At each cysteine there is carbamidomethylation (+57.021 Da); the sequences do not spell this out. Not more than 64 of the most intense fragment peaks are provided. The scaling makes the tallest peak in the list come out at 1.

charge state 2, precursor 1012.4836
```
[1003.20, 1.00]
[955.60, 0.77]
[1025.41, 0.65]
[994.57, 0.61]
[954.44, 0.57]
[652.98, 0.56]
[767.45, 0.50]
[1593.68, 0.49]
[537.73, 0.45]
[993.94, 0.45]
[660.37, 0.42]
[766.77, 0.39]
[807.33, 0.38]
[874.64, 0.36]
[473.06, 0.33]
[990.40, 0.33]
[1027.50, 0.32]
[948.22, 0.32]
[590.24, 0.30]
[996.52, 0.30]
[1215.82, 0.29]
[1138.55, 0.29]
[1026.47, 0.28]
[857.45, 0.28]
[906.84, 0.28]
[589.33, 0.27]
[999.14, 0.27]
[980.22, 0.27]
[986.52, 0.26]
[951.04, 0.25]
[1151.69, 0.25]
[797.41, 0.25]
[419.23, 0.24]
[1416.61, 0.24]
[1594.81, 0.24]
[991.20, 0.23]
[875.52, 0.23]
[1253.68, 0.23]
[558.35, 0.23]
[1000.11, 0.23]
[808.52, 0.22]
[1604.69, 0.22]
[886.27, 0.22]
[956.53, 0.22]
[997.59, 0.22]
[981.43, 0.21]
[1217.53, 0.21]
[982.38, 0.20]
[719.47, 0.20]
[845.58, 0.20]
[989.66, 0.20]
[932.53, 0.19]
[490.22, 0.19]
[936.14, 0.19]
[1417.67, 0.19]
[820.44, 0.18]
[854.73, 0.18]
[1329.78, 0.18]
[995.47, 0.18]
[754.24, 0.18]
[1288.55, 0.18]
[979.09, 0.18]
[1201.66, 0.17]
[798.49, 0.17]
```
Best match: VGCNPNEDIAFFAVDSLR (prob. 99%)
Modified residues: only the fixed ones
Formula: C88H134N24O29S
Monoisotopic mass: 2022.9469 Da
Matched intensity: 32%
Bond coverage: 9 of 17
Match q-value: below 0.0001
Observed mass: 2022.953 Da
Order taken from the database: V1-N4, P5-E7, D15-R18
Peak assignments:
mz,ion
490.22,y4
589.33,y5
660.37,y6
807.33,y7
954.44,y8
1025.41,y9
1138.55,y10
1253.68,y11
1593.68,y14
797.41,y14²⁺
886.27,b8
1217.53,b11
754.24,b7-NH3
1003.20,p-H2O²⁺
808.52,y7 isotope
1026.47,y9 isotope
1594.81,y14 isotope

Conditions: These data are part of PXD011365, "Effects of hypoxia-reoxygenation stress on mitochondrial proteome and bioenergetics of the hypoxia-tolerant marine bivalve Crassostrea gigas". This one is from Magallana gigas. The sample: material: gill mitochondria; extract: phosphoprotein-enriched mitochondrial proteins. The protease here was trypsin. MS2 resolution: low (0.5 m/z tolerance).